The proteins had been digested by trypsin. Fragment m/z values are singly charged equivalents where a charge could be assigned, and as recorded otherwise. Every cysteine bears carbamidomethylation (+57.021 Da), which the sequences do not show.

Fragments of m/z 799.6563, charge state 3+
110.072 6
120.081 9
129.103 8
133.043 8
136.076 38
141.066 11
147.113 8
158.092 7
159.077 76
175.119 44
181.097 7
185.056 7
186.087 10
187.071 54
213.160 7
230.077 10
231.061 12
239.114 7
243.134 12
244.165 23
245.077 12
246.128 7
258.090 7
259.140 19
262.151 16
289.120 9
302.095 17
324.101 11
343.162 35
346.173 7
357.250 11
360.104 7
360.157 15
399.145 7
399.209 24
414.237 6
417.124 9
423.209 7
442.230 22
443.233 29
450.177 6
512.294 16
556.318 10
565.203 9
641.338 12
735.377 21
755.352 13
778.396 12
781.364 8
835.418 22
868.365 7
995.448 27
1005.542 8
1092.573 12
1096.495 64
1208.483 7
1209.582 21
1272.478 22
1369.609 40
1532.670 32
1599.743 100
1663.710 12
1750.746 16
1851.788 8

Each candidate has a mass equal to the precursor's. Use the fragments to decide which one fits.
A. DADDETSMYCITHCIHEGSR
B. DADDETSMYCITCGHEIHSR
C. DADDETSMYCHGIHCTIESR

B: DADDETSMYCITCGHEIHSR.

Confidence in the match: very strong
What each peak is:
- Imm-H, 110.07
- Imm-C(cam), 133.04
- Imm-Y, 136.08
- y1-NH3, 158.09
- a2, 159.08
- y1, 175.12
- b2, 187.07
- int. DD, 231.06
- int. EI, 243.13
- int. DE, 245.08
- y2, 262.15
- b3, 302.10
- int. YC, 324.10
- int. DDE, 360.10
- y3, 399.21
- b4, 417.12
- y4, 512.29
- y5, 641.34
- y6, 778.40
- y7, 835.42
- y8, 995.45
- y9, 1096.50
- y10, 1209.58
- y11, 1369.61
- y12, 1532.67
- y13, 1663.71
- y14, 1750.75
- y15, 1851.79